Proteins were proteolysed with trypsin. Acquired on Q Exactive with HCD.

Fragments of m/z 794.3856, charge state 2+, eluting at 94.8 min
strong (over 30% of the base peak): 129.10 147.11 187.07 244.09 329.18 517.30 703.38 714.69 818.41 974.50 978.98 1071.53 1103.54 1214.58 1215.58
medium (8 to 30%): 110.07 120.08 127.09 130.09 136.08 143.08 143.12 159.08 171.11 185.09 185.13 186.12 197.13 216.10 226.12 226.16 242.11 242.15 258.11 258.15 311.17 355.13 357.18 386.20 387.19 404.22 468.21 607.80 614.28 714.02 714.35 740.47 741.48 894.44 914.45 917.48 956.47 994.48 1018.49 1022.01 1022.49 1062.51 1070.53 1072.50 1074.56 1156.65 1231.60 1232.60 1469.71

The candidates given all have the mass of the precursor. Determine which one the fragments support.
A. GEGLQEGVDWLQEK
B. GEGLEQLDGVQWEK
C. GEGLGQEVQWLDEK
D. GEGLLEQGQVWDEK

GEGLQEGVDWLQEK, option A. Counting the matched b and y ions gives 13 for A, 7 for B, 7 for C and 5 for D.

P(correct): 99%
Assignments: 1103.54 (y_9), 974.50 (y_8), 244.09 (b_3), 187.07 (b_2), 329.18 (a_4), 818.41 (y_6), 703.38 (y_5), 129.10 (y_1-H2O), 147.11 (y_1), 1215.58 (y_10-NH3 13C), 517.30 (y_4), 1214.58 (y_10-NH3), 242.15 (int LQ), 143.12 (int GL-CO), 404.22 (y_3), 387.19 (y_3-NH3), 357.18 (b_4), 258.11 (int QE), 1232.60 (y_10 13C), 386.20 (y_3-H2O), 159.08 (a_2), 130.09 (y_1-NH3), 1231.60 (y_10), 258.15 (y_2-H2O), 468.21 (b_5-NH3), 216.10 (a_3), 917.48 (y_7), 171.11 (int GL), 956.47 (y_8-H2O), 614.28 (b_6)